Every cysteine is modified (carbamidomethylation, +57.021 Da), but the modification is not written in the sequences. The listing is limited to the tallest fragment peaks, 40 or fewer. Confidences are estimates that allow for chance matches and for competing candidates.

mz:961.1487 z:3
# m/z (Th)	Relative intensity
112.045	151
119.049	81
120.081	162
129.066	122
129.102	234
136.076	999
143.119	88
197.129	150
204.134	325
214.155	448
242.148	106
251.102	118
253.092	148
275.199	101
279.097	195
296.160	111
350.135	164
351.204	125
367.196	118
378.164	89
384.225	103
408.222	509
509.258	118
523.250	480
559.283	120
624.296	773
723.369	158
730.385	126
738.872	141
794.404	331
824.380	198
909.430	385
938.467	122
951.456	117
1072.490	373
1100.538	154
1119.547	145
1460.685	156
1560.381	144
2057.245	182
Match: QIAAVGIHDETLLDYAVYDAVTN(+0.98)GFGK 0.90
Molecular formula: C130H197N31O43 | Error: +2.1 ppm | Bonds covered: 11 of 26 | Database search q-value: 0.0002 | Source protein: Nucleotidyl transferase domain-containing protein (TPE_0728, S6A852) | Position in protein: 21-47 | Stretches of unproven order: Q1-I2, V5-V17, G26-K27
Labelled peaks:
| m/z | ion |
|---|---|
| 120.081 | imm. F |
| 129.102 | y1-H2O |
| 136.076 | imm. Y |
| 204.134 | y2 |
| 214.155 | a2 |
| 242.148 | b2 |
| 251.102 | int. DY-CO |
| 253.092 | int. HD |
| 279.097 | int. DY |
| 296.160 | b3-NH3 |
| 350.135 | int. DYA |
| 351.204 | y3 |
| 367.196 | b4-NH3 |
| 378.164 | int. VYD |
| 384.225 | b4 |
| 408.222 | y4 |
| 509.258 | b10-NH3^2 |
| 523.250 | y5 |
| 559.283 | b11-H2O^2 |
| 624.296 | y6 |
| 723.369 | y7 |
| 730.385 | b14-NH3^2 |
| 794.404 | y8 |
| 909.430 | y9 |
| 1072.490 | y10 |

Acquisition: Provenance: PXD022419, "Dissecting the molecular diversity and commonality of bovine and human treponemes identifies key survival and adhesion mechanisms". Proteins were digested with trypsin. The measurements were made on Q Exactive.